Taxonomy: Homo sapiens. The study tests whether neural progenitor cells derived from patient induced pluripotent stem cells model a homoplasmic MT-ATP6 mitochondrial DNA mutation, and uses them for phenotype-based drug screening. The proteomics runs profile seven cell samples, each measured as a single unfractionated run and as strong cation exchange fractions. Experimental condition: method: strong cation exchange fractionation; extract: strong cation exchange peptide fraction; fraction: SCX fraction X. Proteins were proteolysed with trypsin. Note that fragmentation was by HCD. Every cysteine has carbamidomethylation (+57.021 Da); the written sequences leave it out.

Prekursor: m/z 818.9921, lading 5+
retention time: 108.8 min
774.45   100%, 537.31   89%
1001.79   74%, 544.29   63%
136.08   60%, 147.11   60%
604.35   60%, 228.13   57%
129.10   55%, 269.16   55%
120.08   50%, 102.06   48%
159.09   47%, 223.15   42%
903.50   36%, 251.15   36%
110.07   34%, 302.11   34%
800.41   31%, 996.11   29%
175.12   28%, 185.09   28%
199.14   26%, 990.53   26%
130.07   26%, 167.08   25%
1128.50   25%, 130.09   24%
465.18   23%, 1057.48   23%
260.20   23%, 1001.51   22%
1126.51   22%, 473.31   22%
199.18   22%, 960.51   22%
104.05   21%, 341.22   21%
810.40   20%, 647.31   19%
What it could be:
- WDYLTQVEKECKEKEKPSYDTETDPSEGLMNVLK with an M+1 precursor 0.90
Formula: C178H277N43O63S2; Theoretical neutral mass: 4088.9235 Da; Intensity explained: 58%
Fragment ions: 147.11 -> y(1), 260.20 -> y(2), 473.31 -> y(4), 604.35 -> y(5), 774.45 -> y(7), 903.50 -> y(8), 990.53 -> y(9), 544.29 -> y(10)^2+, 302.11 -> b(2), 465.18 -> b(3), 1001.79 -> b(24)^3+, 129.10 -> y(1)-18, 130.09 -> y(1)-17, 167.08 -> PS-18 internal, 185.09 -> PS internal, 228.13 -> QV internal, 102.06 -> imm E, 104.05 -> imm M, 136.08 -> imm Y, 159.09 -> imm W